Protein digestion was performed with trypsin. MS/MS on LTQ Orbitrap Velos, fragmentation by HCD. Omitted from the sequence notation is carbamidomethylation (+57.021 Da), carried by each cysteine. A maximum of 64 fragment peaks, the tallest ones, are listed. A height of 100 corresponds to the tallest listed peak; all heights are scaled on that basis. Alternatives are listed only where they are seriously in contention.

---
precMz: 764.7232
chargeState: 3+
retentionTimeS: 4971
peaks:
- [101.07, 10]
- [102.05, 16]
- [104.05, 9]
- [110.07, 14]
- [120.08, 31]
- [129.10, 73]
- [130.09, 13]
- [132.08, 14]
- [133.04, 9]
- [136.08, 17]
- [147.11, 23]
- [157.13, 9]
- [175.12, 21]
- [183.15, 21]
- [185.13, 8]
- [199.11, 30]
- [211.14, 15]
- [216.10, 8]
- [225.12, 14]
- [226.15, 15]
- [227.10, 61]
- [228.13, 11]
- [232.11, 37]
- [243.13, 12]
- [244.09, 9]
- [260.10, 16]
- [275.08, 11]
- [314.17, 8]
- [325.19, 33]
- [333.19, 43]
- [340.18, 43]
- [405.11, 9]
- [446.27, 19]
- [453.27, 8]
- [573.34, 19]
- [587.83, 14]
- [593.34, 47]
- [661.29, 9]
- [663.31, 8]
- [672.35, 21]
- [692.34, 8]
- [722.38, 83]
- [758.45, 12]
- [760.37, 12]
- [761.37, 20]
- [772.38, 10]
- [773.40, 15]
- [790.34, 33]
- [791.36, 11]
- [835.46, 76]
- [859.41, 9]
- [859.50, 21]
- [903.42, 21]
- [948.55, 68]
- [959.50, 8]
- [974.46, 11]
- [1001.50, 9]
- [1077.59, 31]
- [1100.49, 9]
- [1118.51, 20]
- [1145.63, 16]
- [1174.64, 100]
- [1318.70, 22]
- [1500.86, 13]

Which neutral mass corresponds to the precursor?
2291.148 Da, the result of (m/z minus 1.00728) times 3.

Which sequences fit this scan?
CVSKDAELAGSPELLEFLGTR (high, 99%)

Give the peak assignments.
102.05: E immonium | 120.08: F immonium | 133.04: a1 | 157.13: internal-LA-CO | 175.12: y1 | 185.13: internal-LA | 199.11: internal-PE-CO | 216.10: internal-AGS | 225.12: internal-EL-H2O | 227.10: internal-PE | 232.11: a2 | 243.13: internal-EL | 260.10: b2 | 314.17: internal-AEL | 333.19: y3 | 340.18: internal-PEL | 446.27: y4 | 453.27: internal-PELL | 587.83: y10++ | 593.34: y5 | 661.29: b6 | 722.38: y6 | 790.34: b7 | 835.46: y7 | 903.42: b8 | 948.55: y8 | 974.46: b9 | 1077.59: y9 | 1100.49: b11-H2O | 1118.51: b11 | 1174.64: y10 | 1318.70: y12

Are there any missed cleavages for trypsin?
Missed cleavage count: 1; located after K4.

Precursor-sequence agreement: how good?
Calculation gives m/z 764.7229, hence an error of +0.4 ppm.

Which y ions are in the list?
y1, y3, y4, y5, y6, y7, y8, y9, y10 and y12.